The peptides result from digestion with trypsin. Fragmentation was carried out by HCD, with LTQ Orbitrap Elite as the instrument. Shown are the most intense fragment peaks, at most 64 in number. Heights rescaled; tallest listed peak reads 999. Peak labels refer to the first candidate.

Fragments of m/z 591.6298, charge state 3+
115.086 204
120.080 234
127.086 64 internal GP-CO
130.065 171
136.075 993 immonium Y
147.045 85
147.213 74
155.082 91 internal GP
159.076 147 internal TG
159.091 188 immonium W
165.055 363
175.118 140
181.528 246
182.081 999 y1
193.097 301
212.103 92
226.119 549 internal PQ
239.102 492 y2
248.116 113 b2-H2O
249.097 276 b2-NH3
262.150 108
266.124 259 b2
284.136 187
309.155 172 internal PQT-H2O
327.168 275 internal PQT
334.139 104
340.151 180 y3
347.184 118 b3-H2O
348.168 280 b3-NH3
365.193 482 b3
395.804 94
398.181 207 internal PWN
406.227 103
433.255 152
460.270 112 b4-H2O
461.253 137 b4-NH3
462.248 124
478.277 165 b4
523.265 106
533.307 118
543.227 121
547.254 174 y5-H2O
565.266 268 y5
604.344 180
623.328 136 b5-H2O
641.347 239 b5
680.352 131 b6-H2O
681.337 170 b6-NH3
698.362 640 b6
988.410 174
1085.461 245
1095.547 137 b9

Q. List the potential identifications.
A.
1) QHVIYGPWNLPQTGY (99%)

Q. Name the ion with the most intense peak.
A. mz=182.081; ion=y1; description=the last residue (Y), charge 1+